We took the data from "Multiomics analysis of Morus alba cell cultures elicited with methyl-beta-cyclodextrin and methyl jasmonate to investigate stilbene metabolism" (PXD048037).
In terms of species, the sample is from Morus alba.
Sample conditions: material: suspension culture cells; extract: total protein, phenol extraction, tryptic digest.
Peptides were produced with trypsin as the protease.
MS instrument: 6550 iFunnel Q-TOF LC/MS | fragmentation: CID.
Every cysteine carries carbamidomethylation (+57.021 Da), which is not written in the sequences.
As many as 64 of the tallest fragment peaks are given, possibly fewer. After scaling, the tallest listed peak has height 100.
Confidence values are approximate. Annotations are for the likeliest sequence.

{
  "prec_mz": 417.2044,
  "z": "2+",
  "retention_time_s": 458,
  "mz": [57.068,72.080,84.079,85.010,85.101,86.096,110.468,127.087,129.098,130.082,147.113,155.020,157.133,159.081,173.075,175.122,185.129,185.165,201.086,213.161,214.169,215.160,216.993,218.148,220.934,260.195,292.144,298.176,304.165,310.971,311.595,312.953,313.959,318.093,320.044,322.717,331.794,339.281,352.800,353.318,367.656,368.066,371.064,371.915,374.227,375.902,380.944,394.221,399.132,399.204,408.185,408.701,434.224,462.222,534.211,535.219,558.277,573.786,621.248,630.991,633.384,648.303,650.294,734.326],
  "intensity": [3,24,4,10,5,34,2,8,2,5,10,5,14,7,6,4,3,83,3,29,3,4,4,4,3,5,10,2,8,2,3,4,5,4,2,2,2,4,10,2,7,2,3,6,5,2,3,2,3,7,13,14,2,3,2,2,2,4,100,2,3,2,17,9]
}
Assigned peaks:
175.122	y_1 +R
304.165	y_2 +E
534.211	y_4 +DD
621.248	y_5 +S
734.326	y_6 +I
213.161	b_2 +VI
185.165	a_2
318.093	internal SDD
72.080	Imm-V
86.096	Imm-L/I
Leading candidate: VISDDER
Confidence: 0.90
Competing matches: none
Mods: none; Elemental formula: C33H56N10O15; Calculated monoisotopic mass: 832.3927 Da; Precursor neutral mass: 832.394 Da; Order taken from the database: none